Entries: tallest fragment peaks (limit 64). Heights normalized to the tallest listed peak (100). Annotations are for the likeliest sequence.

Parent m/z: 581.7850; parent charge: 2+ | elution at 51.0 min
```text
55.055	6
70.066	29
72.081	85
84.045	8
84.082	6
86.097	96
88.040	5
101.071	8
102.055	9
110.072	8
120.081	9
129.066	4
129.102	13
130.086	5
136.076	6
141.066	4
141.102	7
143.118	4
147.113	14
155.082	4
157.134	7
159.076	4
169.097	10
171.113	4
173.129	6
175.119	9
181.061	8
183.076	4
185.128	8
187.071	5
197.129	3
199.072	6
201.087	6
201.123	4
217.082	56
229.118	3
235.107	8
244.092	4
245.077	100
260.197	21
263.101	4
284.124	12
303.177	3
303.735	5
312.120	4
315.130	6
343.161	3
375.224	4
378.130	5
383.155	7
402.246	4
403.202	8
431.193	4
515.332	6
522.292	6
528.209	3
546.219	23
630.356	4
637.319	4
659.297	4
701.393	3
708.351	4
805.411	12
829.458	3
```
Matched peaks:
147.113: y1 +K
260.197: y2 +I
375.224: y3 +D
522.292: y4 +F
637.319: y5 +D
708.351: y6 +A
805.411: y7 +P
245.077: b2 +DE
129.102: y1-H2O
130.086: y1-NH3
88.040: a1
217.082: a2
141.102: int. PA-CO
159.076: int. AD-CO
169.097: int. PA
187.071: int. AD
201.123: int. DI-CO
229.118: int. DI
235.107: int. DF-CO
263.101: int. DF
284.124: int. PAD
378.130: int. DFD
431.193: int. PADF
546.219: int. PADFD
70.066: imm. P
84.045: imm. E-H2O
84.082: imm. K-NH3
86.097: imm. L/I
102.055: imm. E
120.081: imm. F
Best hit: DELPADFDIK 0.99
Mods: none | Theoretical neutral mass: 1161.5554 Da | Precursor mass error: +0.1 ppm | Explained intensity: 66% | Backbone bonds with an ion: 8 of 9 | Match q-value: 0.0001 | Protein: DNA polymerase III subunit alpha (dnaE, A0A3F3GZK1) | Residues: 562-571 | Order not shown by the fragments: D1-E2

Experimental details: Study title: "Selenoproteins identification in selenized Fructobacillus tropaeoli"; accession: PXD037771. The sample analysed here came from Fructobacillus tropaeoli. Sample conditions: strain: CRL 2034; material: cell-free extract; medium: MRSf; time: 24 h growth; extract: size-exclusion chromatography selenium peak fraction, trypsin digest. Peptides were generated by digestion with trypsin. For these measurements the instrument was Q Exactive HF and fragmentation was done by HCD.